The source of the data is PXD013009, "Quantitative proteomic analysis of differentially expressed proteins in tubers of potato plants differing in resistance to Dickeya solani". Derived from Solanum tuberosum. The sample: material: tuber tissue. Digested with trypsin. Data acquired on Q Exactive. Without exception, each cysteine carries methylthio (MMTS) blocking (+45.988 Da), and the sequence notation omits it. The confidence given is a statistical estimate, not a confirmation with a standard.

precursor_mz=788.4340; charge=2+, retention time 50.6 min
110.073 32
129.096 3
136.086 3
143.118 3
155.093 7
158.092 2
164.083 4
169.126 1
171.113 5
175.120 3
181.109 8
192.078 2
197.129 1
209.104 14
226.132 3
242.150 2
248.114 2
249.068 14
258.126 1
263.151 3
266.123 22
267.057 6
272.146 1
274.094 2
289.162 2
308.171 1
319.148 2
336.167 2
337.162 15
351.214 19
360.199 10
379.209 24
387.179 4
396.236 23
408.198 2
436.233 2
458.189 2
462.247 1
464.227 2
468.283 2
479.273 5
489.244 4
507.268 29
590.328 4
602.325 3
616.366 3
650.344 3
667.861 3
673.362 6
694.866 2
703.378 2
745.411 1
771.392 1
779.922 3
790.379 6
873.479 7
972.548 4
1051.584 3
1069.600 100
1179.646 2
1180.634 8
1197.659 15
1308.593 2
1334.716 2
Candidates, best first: {"AVAHQPVSIAIEAGGR": "50%", "AVAHQPVSIALEAGGR": "50%"}
Observed mass: 1574.853 Da
Peak annotations, assuming the first:
175.120: y1
289.162: y3
360.199: y4
489.244: y5
602.325: y6
673.362: y7
873.479: y9
972.548: y10
1069.600: y11
1197.659: y12
1334.716: y13
667.861: y13^2
171.113: b2
242.150: b3
379.209: b4
507.268: b5
158.092: y1-NH3
1051.584: y11-H2O
1179.646: y12-H2O
1180.634: y12-NH3
590.328: y12-H2O^2
694.866: y14-NH3^2
143.118: a2
351.214: a4
479.273: a5
779.922: parent-NH3^2
181.109: int AH-CO
197.129: int PV
209.104: int AH
266.123: int HQ
308.171: int VAH
337.162: int AHQ
436.233: int VAHQ
462.247: int HQPV
468.283: int PVSIA
110.073: imm. H